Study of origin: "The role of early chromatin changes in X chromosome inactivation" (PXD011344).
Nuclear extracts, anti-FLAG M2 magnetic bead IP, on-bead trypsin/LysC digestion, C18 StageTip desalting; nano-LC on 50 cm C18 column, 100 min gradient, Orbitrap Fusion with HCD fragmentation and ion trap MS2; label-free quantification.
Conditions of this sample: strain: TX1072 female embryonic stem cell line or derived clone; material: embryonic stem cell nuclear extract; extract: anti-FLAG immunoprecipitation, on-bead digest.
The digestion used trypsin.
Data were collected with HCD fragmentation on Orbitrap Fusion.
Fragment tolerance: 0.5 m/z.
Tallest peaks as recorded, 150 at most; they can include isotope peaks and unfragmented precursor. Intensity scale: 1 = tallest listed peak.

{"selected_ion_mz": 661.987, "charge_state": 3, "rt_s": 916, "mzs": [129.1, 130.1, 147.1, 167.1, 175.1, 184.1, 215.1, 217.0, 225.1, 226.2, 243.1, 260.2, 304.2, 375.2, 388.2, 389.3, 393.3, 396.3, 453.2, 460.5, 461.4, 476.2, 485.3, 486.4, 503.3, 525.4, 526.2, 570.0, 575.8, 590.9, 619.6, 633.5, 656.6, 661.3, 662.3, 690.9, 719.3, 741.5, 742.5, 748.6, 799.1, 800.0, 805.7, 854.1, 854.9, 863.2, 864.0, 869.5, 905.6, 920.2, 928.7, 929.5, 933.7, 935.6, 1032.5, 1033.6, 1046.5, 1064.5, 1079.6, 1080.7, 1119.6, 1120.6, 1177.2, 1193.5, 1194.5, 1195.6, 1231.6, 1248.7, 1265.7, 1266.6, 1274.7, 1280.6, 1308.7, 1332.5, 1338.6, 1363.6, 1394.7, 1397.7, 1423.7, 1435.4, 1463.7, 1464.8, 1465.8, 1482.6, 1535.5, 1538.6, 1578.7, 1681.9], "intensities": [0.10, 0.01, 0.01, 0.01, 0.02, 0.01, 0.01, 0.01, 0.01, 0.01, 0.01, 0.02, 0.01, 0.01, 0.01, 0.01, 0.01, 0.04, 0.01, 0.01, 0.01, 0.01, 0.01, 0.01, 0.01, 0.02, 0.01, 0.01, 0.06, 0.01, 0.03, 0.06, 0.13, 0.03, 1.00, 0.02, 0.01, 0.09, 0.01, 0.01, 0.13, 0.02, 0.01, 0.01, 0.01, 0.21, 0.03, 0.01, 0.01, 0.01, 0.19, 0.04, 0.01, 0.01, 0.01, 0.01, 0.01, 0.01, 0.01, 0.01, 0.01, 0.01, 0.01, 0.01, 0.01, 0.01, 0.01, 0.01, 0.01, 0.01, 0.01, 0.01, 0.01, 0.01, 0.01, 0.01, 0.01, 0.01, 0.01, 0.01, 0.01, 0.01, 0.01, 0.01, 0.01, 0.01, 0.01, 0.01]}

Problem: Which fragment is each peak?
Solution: 863.2 = y15^2+, 928.7 = y16^2+, 129.1 = y1-H2O, 741.5 = y13^2+, 633.5 = b11^2+, 575.8 = y15^3+, 619.6 = y16^3+, 260.2 = b2, 719.3 = y6, 854.1 = y15-H2O^2+, 805.7 = y14^2+, 243.1 = b2-NH3, 503.3 = b4

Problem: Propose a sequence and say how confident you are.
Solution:
#1 KMDQPSGRSFMQVLCEK 0.98

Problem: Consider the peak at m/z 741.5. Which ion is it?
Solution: The ion at m/z 741.5 is y13^2+, corresponding to the last 13 residues (PSGRSFMQVLCEK), charge 2+.

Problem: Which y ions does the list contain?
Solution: y6, y13, y14, y15 and y16.